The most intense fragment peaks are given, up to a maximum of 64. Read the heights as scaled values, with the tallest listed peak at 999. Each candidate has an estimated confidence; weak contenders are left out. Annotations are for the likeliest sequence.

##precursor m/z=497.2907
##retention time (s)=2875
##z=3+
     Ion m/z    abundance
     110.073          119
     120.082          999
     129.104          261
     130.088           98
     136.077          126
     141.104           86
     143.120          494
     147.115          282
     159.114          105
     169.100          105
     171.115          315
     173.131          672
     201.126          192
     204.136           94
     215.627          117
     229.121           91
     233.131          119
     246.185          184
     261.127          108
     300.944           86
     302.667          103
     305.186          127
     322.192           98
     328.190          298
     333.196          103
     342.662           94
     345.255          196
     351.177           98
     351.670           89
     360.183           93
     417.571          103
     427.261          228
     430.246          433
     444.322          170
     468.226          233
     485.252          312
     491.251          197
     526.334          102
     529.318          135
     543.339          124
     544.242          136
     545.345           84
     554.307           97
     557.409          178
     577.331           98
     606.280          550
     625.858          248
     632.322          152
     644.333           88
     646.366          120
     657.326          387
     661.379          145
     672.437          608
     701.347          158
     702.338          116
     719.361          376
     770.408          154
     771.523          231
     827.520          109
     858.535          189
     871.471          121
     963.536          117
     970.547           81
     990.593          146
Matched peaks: 147.115 y1 +K; 246.185 y2 +V; 345.255 y3 +V; 173.131 y3++; 444.322 y4 +V; 557.409 y5 +L; 672.437 y6 +D; 858.535 y8 +SV; 485.252 b4; 632.322 b5 +F; 719.361 b6 +S; 360.183 b6++; 129.104 y1-H2O; 130.088 y1-NH3; 468.226 b4-NH3; 701.347 b6-H2O; 351.177 b6-H2O++; 351.670 b6-NH3++; 229.121 int(DL); 328.190 int(VDL); 427.261 int(VDLV); 120.082 imm. F
Match: KNQNFSVDLVVVK - 0.99
Modified residues: none
Cleavages seen: 9 of 12
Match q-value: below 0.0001
From protein: DUF2969 family protein (KII88_08630, A0AB35G181)
Position in protein: 4-16
Precursor neutral mass: 1488.850 Da
Order taken from the database: K1-N4
Likely interfering peptide: SILAHVNIDVPTGR, 3+, precursor 497.95. Ions: 201.126 b2; 430.246 y4; 529.318 y5; 871.471 y8; 963.536 b9; 970.547 y9

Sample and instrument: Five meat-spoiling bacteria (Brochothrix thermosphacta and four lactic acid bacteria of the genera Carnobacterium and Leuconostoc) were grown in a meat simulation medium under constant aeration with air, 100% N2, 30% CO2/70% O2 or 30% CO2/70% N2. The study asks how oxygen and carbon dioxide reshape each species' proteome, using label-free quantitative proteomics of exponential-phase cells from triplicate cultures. Sample details: material: bacterial cells; medium: meat simulation medium; time: exponential growth phase. The peptides come from proteins digested with trypsin. Precursors were fragmented using HCD; instrument: Q Exactive HF-X.